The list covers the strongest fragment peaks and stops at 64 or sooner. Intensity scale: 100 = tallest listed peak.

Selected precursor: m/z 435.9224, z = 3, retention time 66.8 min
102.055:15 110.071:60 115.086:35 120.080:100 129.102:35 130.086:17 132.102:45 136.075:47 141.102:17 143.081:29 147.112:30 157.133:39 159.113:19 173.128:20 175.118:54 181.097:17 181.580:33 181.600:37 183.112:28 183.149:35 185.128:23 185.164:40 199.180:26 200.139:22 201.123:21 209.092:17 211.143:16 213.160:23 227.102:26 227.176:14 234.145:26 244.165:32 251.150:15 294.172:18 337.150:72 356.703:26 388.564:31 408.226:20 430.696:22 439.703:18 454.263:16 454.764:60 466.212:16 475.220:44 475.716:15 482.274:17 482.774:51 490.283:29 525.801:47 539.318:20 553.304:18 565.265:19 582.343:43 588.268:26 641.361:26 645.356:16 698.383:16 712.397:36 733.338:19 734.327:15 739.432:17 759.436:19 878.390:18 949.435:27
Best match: AAIAAPILHVN[Deamidated]SK - 0.90
PTMs: deamidation on N11
Calculated mass: 1304.7452 Da
Error: +0.1 ppm
Explained intensity: 25%
Order not shown by the fragments: P6-I7, L8-N11
Annotation: imm H at 110.071, a2 at 115.086, y1-H2O at 129.102, y1-NH3 at 130.086, b2 at 143.081, y1 at 147.112, y2 at 234.145, y11(3+) at 388.564, y8(2+) at 454.764, y9(2+) at 490.283, y10(2+) at 525.801, y11(2+) at 582.343, y6 at 698.383

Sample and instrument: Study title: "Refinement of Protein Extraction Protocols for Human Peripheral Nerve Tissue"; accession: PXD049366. This one is from Homo sapiens. Sample details: material: sural nerve tissue, fresh frozen; extract: RIPA buffer then 8 M urea, Bullet Blender; dose: 10000 µg tissue. Peptides were generated by digestion with trypsin. Fragmentation was carried out by HCD, with Orbitrap Eclipse as the instrument.